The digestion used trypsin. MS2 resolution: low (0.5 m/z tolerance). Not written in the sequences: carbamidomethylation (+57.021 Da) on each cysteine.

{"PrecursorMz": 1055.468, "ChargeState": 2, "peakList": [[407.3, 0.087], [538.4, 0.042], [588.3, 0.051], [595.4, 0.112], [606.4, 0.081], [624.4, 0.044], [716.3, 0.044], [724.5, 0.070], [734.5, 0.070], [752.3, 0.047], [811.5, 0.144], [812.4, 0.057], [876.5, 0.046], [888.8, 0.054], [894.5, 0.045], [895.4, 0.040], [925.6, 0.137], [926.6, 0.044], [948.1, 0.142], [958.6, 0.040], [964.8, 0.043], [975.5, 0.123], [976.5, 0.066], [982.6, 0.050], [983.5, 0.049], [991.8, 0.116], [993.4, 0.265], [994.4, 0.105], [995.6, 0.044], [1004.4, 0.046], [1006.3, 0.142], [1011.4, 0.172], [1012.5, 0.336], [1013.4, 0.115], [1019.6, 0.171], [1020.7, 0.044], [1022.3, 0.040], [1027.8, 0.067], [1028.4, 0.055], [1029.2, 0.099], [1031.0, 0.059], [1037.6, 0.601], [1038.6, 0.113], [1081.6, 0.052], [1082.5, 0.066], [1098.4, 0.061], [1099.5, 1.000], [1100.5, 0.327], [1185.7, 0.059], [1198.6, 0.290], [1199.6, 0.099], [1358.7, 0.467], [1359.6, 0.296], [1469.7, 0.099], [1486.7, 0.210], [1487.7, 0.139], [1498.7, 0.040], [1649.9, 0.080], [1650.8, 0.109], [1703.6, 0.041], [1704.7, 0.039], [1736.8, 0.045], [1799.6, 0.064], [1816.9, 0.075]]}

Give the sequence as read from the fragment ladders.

A precursor at m/z 1055.468 with charge 2+ means a neutral mass of 2108.921 Da.

y-ion ladder, read starting at the C-terminus, from H2O plus a proton (19.018):
y ion 407.3: +388.3 = a gap of unknown composition
y ion 538.4: +131.1 = M
y ion 595.4: +57.0 = G
y ion 724.5: +129.1 = E
y ion 811.5: +87.0 = S
y ion 925.6: +114.1 = N
y ion 1012.5: +86.9 = S
y ion 1099.5: +87.0 = S
y ion 1198.6: +99.1 = V
y ion 1358.7: +160.1 = C(+57.02)
y ion 1486.7: +128.0 = K/Q
y ion 1649.9: +163.2 = Y
y ion 1736.8: +86.9 = S
Step from the final y ion to the whole peptide (MH+): 373.1 = a gap of unknown composition

b ions, from the N-terminus, starting at a proton (1.007):
b ion 624.4: +623.4 = a gap of unknown composition
b ion 752.3: +127.9 = K/Q
b ion 1011.4: +259.1 = a gap that fits C(+57.02) + V, or K/Q + M (order open)
b ion 1098.4: +87.0 = S
b ion 1703.6: +605.2 = a gap of unknown composition
b ion 1816.9: +113.3 = L/I
The gap from the last b ion to the whole peptide (MH+, less water) is 275.0, which corresponds to a gap that fits C(+57.02) + D, or F + K/Q, or K/Q + M(+15.99) (order open)

Reading, N- to C-terminus: [gap 373.1]SY(K/Q)CVSSNSEGML[gap 275.0] (unresolved stretches are given as masses). Read L as L or I.

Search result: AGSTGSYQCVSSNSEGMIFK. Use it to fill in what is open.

Gap 373.1 -> AGSTG (373.160)
Gap 275.0 -> FK (275.163)
Calculated mass 2108.914 Da; observed 2108.921 Da.

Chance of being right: 0.99
Peak annotations: y3 at 407.3 | y4 at 538.4 | y5 at 595.4 | b7-H2O at 606.4 | b7 at 624.4 | y6 at 724.5 | b8-H2O at 734.5 | b8 at 752.3 | y7 at 811.5 | y7 M+1 at 812.4 | b9-H2O at 894.5 | y8 at 925.6 | y8 M+1 at 926.6 | y17++ at 948.1 | y18++ at 991.8 | b10-H2O at 993.4 | b10 at 1011.4 | y9 at 1012.5 | y9 M+1 at 1013.4 | y10-NH3 at 1082.5 | b11 at 1098.4 | y10 at 1099.5 | y10 M+1 at 1100.5 | y11 at 1198.6 | y11 M+1 at 1199.6 | y12 at 1358.7 | y12 M+1 at 1359.6 | y13-NH3 at 1469.7 | y13 at 1486.7 | y13 M+1 at 1487.7 | b15-NH3 at 1498.7 | y14 at 1649.9 | b17 at 1703.6 | b17 M+1 at 1704.7 | y15 at 1736.8 | b18 at 1816.9